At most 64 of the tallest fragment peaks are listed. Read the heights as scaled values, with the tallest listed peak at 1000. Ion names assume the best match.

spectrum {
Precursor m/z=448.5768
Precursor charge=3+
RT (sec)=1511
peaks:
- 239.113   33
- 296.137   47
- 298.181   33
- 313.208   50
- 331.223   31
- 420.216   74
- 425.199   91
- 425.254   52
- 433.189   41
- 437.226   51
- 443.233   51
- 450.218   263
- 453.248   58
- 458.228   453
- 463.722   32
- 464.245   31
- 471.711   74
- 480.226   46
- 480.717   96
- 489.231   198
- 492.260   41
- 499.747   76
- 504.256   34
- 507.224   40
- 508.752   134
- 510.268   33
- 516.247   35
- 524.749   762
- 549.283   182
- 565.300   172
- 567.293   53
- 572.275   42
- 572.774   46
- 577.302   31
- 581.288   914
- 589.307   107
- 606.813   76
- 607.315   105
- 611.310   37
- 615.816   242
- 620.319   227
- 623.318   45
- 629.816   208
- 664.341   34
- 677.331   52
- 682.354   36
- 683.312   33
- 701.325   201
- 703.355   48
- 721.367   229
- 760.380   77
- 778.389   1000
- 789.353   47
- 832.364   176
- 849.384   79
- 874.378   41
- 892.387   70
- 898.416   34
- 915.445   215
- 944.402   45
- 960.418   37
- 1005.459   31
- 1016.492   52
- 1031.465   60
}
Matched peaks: y3 at 450.218 | y4 at 549.283 | y5 at 620.319 | y6 at 721.367 | y7 at 778.389 | y8 at 915.445 | y8++ at 458.228 | y9 at 1016.492 | y9++ at 508.752 | y11++ at 615.816 | y3-NH3 at 433.189 | y6-H2O at 703.355 | y7-H2O at 760.380 | y8-NH3 at 898.416 | y9-H2O++ at 499.747 | y11-H2O++ at 606.813 | internal TH at 239.113 | internal THG at 296.137 | internal TLTH at 453.248 | y11-H2O++ 13C at 607.315
Candidates:
1. LTLTHGTAVC(pam)TR - confident, 99%
Monoisotopic mass: 1342.7027 Da; Error: +4.3 ppm; Matched intensity: 45%; Bond coverage: 8 of 11; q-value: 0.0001; Source protein: Fatty acid-binding protein, heart (FABP3, P05413); Residues: 116-127; Species: Homo sapiens; Measured neutral mass: 1342.709 Da; Order taken from the database: T2-L3, C10-R12

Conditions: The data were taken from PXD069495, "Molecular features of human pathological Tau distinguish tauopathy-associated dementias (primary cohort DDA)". Species: Homo sapiens. The enzyme used for digestion was trypsin. MS instrument: timsTOF Pro.